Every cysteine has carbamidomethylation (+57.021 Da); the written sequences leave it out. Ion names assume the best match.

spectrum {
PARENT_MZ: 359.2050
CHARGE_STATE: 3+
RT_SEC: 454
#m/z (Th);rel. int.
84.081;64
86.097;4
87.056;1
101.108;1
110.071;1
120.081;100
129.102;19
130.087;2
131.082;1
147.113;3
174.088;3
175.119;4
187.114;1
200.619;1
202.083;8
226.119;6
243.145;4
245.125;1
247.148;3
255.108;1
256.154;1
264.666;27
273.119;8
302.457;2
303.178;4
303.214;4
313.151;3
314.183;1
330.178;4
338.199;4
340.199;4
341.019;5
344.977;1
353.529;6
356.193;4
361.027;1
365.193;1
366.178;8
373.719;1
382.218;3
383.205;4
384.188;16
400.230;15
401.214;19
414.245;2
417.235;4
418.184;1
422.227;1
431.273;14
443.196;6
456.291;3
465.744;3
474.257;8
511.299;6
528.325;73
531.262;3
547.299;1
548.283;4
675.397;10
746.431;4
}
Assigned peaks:
m/z 147.113: y1
m/z 303.214: y2
m/z 431.273: y3
m/z 528.325: y4
m/z 264.666: y4 2+
m/z 675.397: y5
m/z 338.199: y5 2+
m/z 746.431: y6
m/z 373.719: y6 2+
m/z 417.235: y7 2+
m/z 474.257: y8 2+
m/z 243.145: b2
m/z 330.178: b3
m/z 401.214: b4
m/z 548.283: b5
m/z 129.102: y1-H2O
m/z 130.087: y1-NH3
m/z 414.245: y3-NH3
m/z 511.299: y4-NH3
m/z 256.154: y4-NH3 2+
m/z 465.744: y8-NH3 2+
m/z 226.119: b2-NH3
m/z 313.151: b3-NH3
m/z 383.205: b4-H2O
m/z 384.188: b4-NH3
m/z 531.262: b5-NH3
m/z 101.108: a1
m/z 353.529: precursor-NH3 3+
m/z 174.088: int. NS-CO
m/z 202.083: int. NS
m/z 255.108: int. NSA-H2O
m/z 273.119: int. NSA
m/z 382.218: int. PQR
m/z 84.081: imm. K-NH3
m/z 87.056: imm. N
m/z 120.081: imm. F
What it could be:
  KNSAFPQRK, probability 0.99
Mods: none
Molecular formula: C47H78N16O13
Mass error: -0.2 ppm
Share of listed intensity explained: 85%
Backbone bonds with an ion: 8 of 8
From protein: Large ribosomal subunit protein uL29 (100121722, A0A7M7G4G3)
Protein's organism: Nasonia vitripennis
Observed mass: 1074.593 Da
Residues the ladder does not order: none

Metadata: Source species: Nasonia vitripennis. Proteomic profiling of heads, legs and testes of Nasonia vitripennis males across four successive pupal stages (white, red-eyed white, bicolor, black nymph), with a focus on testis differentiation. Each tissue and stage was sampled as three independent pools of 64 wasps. Protease used: trypsin. Instrument: Q Exactive HF.